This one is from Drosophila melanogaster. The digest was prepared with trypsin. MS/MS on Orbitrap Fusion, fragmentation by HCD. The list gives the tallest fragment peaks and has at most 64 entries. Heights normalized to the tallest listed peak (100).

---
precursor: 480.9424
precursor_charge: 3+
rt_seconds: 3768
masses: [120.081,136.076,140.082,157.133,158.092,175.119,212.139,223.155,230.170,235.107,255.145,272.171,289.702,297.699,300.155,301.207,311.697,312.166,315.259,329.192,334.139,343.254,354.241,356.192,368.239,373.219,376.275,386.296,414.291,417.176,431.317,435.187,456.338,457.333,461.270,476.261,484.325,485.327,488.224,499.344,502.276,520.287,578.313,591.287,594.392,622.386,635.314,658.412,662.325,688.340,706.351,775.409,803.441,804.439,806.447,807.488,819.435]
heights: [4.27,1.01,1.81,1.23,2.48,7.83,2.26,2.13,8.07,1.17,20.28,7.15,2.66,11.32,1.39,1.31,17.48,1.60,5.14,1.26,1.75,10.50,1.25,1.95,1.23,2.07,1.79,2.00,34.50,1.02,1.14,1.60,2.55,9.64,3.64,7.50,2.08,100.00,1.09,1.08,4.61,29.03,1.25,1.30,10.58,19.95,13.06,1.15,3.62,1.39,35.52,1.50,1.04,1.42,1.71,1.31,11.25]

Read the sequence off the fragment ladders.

The precursor has m/z 480.9424 and charge 3+, which gives a neutral mass of 1439.805 Da.

The y ladder begins at 19.018 (water plus a proton) and is read from the C-terminus:
y1 175.119: +156.101 = R
y2 272.171: +97.052 = P
y3 373.219: +101.048 = T
y4 520.287: +147.068 = F
y5 635.314: +115.027 = D
y6 706.351: +71.037 = A
y7 819.435: +113.084 = L/I
Subtract the last y ion from the whole peptide (MH+): 621.38 = an open gap

b-ion ladder, read starting at the N-terminus, from a single proton (1.007):
b1 343.254: +342.247 = L/I with the terminal +229.16
b2 414.291: +71.037 = A
b3 485.327: +71.036 = A
b4 622.386: +137.059 = H

The sequence assigned to this spectrum is [TMT6plex]-IAAHIADFTPR, and its computed mass is 1439.809 Da. Telling L from I takes more than these masses.

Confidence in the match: confident
Assigned peaks: imm(F) (120.08), y1-NH3 (158.09), y1 (175.12), whole tag (230.17), y2-NH3 (255.15), y2 (272.17), int IAD (300.16), b4++ (311.70), a1 (315.26), int ADF (334.14), b1 (343.25), y3-NH3 (356.19), b5++ (368.24), y3 (373.22), a2 (386.30), b2 (414.29), int ADFT (435.19), a3 (457.33), b7++ (461.27), b3 (485.33), y4-H2O (502.28), y4 (520.29), a4 (594.39), b4 (622.39), y5 (635.31), y6-H2O (688.34), y6 (706.35), y7 (819.44)